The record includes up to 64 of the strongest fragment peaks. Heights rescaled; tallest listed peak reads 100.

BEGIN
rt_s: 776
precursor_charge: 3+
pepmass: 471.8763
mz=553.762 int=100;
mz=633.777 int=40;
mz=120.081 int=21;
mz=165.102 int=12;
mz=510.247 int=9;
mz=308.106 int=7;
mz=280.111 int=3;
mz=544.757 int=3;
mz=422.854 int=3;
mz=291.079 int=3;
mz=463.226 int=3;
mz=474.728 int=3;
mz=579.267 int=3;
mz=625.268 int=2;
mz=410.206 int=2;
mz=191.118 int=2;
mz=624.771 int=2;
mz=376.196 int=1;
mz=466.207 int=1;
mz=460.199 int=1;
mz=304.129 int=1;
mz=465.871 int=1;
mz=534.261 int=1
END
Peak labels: [(376.196, "y4"), (463.226, "y5"), (534.261, "y6"), (410.206, "y8++"), (474.728, "y9++"), (510.247, "y10++"), (553.762, "y11++"), (633.777, "y12++"), (422.854, "y12+++"), (308.106, "b2"), (544.757, "y11-H2O++"), (624.771, "y12-H2O++"), (625.268, "y12-NH3++"), (280.111, "a2"), (465.871, "p-H2O+++"), (120.081, "immonium F"), (466.207, "p-H2O+++ isotope")]
Peptide matches: {"FC(cam)SAEREASGSGR": "99%"}
Chemical formula: C55H88N20O22S
Error: -2.3 ppm
Order not fixed by the main ion series: R6-E7, G10-R13

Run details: MS/MS fragmentation: HCD. No biological sample was used; the peptides were synthesised.